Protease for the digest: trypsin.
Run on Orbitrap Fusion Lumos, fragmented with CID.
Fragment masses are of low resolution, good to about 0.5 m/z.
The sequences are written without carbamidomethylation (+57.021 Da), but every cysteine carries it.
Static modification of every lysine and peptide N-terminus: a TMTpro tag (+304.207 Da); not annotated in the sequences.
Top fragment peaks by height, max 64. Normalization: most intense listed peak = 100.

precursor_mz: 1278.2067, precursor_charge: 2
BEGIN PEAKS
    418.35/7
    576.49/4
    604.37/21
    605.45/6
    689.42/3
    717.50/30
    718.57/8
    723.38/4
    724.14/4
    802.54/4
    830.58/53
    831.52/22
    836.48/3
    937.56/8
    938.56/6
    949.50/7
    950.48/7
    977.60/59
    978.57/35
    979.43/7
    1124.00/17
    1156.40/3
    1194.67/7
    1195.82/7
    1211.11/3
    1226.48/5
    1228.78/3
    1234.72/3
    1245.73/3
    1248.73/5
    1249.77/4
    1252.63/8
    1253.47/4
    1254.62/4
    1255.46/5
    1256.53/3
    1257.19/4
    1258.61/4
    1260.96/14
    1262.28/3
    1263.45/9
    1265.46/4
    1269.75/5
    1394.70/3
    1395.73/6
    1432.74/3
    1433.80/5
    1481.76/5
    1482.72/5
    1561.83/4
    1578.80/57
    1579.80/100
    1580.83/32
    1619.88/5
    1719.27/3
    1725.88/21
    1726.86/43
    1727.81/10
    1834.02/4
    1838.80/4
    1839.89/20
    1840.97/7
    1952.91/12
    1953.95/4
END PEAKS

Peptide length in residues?
Its length is 22 residues.

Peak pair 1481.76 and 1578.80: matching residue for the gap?
Subtraction gives 97.04, which matches the residue mass of proline (P) (97.05).

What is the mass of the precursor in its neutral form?
Evaluating 2 × (m/z − 1.00728) gives 2554.399 Da.

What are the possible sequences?
LGELLFPSSLAGETLGSFSGLR
Chance of being right: 0.99
Competing matches: none close

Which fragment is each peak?
723.38 -> y(7), 836.48 -> y(8), 937.56 -> y(9), 1194.67 -> y(12), 1394.70 -> y(14), 1481.76 -> y(15), 1578.80 -> y(16), 1725.88 -> y(17), 418.35 -> b(1), 604.37 -> b(3), 717.50 -> b(4), 830.58 -> b(5), 977.60 -> b(6), 1248.73 -> b(9), 1432.74 -> b(11), 1561.83 -> y(16)-17, 576.49 -> a(3), 802.54 -> a(5), 605.45 -> b(3) M+1, 718.57 -> b(4) M+1, 831.52 -> b(5) M+1, 978.57 -> b(6) M+1, 1249.77 -> b(9) M+1, 1482.72 -> y(15) M+1

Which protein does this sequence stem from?
Nuclear pore complex protein Nup214 (NUP214, P35658), residues 1317 to 1338.